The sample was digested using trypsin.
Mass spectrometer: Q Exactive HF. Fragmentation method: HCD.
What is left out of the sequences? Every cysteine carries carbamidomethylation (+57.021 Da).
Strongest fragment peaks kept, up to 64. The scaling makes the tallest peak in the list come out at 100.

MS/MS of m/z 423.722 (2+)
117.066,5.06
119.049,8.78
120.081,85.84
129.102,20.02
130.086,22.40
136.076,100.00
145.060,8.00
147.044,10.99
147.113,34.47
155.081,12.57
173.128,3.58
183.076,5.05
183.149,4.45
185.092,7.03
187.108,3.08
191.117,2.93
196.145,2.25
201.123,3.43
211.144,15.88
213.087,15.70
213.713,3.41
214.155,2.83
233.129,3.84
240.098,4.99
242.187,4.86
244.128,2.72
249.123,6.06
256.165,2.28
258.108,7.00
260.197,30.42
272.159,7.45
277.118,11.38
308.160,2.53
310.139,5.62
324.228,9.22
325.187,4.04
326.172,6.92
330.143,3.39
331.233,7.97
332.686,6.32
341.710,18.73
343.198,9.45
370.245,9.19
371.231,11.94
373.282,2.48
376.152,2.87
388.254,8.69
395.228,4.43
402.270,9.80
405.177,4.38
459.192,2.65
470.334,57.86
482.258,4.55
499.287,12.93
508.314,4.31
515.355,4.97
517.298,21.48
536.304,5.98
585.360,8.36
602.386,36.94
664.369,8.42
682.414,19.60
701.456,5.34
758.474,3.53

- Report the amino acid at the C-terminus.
  Lysine (K).

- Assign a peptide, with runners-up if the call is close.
  (-17.03)-QAFEQIK
Estimated confidence: high, 99%

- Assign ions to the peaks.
  120.081: immonium F, 147.113: y1, 260.197: y2, 130.086: y1-NH3, 517.298: y4, 129.102: y1-H2O, 499.287: y4-H2O, 155.081: a2, 371.231: y3-NH3, 370.245: y3-H2O, 388.254: y3, 664.369: y5, 332.686: y5++, 183.076: b2, 242.187: y2-H2O, 405.177: internal-FEQ, 330.143: b3, 459.192: b4
Another precursor seems to contribute: YPDPLIK (2+, m/z 423.24): 373.282: y3, 376.152: b3, 470.334: y4, 585.360: y5, 682.414: y6